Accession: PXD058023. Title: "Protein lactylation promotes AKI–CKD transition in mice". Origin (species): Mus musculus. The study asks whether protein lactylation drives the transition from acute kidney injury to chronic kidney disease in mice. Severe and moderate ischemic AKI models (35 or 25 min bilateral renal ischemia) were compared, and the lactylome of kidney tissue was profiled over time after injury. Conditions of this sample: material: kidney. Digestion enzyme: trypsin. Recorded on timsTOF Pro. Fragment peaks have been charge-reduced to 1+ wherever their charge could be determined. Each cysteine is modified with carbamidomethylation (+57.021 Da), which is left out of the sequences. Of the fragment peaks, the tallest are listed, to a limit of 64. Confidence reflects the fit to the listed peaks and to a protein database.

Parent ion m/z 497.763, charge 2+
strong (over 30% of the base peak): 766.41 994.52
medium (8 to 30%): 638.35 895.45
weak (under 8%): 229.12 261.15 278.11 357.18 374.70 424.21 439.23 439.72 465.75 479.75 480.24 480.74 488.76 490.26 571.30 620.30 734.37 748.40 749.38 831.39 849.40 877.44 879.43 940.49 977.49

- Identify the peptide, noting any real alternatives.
    VEQK(hib)YNK (prob. 90%)

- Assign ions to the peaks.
  261.15 y2 | 424.21 y3 | 638.35 y4 | 766.41 y5 | 895.45 y6 | 229.12 b2 | 357.18 b3 | 571.30 b4 | 734.37 b5 | 749.38 y5-NH3 | 877.44 y6-H2O | 439.23 y6-H2O++ | 831.39 b6-NH3 | 488.76 prec-H2O++ | 994.52 prec | 278.11 int YN | 620.30 int QK(hib)YN

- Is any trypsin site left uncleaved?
  No.

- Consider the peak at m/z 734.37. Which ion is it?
  That's b5 at m/z 734.37, in other words the first 5 residues (VEQKY), charge 1+.

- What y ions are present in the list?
  y2, y3, y4, y5 and y6.

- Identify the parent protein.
  Protein SET (Set, Q9EQU5), residues 68 to 74 (shared; other genes: 1).